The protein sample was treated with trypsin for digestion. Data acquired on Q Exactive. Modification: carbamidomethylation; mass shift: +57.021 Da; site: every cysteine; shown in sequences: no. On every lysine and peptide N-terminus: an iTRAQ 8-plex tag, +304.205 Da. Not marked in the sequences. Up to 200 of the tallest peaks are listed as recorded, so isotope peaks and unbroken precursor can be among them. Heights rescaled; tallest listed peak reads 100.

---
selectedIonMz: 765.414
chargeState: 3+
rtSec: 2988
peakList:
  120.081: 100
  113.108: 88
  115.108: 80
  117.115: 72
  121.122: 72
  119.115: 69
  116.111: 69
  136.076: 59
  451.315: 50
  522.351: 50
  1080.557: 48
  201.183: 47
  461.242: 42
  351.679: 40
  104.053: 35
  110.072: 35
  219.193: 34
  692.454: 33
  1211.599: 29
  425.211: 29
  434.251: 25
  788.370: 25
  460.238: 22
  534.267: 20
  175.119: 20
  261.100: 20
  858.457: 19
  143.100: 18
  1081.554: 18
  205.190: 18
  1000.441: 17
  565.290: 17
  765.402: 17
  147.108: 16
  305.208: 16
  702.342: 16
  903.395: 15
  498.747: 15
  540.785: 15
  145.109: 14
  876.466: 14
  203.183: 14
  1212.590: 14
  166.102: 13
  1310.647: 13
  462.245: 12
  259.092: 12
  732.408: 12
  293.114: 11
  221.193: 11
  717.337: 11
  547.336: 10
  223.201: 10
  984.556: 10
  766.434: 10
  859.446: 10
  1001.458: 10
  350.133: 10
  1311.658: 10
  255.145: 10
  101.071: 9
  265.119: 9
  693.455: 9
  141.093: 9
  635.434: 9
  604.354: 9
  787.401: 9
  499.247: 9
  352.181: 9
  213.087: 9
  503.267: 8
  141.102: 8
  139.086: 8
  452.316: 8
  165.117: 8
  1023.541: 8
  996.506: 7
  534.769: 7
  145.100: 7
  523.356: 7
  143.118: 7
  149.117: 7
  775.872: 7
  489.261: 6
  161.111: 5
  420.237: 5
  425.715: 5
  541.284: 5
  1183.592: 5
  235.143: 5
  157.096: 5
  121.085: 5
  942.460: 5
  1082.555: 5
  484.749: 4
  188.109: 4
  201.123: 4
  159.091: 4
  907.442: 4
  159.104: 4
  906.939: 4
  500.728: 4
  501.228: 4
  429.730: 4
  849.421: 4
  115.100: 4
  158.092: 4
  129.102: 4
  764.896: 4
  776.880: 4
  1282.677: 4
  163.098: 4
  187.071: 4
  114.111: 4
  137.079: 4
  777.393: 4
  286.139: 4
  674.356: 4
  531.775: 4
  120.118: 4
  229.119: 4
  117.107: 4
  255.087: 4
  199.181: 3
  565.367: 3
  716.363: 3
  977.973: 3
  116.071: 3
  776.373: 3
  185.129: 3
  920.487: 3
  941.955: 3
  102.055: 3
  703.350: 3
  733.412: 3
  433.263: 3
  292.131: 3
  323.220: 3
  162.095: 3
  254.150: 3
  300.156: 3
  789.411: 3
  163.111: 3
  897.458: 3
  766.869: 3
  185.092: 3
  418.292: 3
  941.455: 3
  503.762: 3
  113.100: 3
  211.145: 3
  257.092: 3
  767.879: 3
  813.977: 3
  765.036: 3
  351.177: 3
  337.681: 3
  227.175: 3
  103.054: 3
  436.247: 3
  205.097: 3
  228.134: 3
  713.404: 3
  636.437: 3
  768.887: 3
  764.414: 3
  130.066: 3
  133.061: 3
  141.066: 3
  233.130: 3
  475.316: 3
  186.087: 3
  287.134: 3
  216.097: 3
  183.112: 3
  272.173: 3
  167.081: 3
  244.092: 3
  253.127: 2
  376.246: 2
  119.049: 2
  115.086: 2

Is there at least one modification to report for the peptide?
No, there is none to report.

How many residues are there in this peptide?
A total of 16 residues.

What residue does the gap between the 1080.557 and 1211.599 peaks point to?
The gap is 131.042, which matches methionine (M), residue mass 131.040.

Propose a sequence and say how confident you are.
  ELGQGSFGMVYEGIAK, probability 0.99

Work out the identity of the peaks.
451.315 y1+; 522.351 y2+; 635.434 y3+; 692.454 y4+; 984.556 y6+; 434.251 b1+; 547.336 b2+; 604.354 b3+; 732.408 b4+; 876.466 b6+; 1023.541 b7+; 1080.557 b8+; 1211.599 b9+; 1310.647 b10+; 858.457 b6-H2O+; 859.446 b6-NH3+; 1183.592 a9+; 300.156 int(EGI); 350.133 int(YEG); 101.071 Imm-Q; 102.055 Imm-E; 104.053 Imm-M; 136.076 Imm-Y; 305.208 intact tag; 113.108 reporter; 114.111 reporter; 115.108 reporter; 116.111 reporter; 117.107 reporter; 117.115 reporter; 119.115 reporter; 120.118 reporter; 121.122 reporter; 137.079 Imm-Y isotope; 452.316 y1+ isotope; 523.356 y2+ isotope; 636.437 y3+ isotope; 693.455 y4+ isotope; 733.412 b4+ isotope; 1081.554 b8+ isotope; 1082.555 b8+ 2nd isotope; 1311.658 b10+ isotope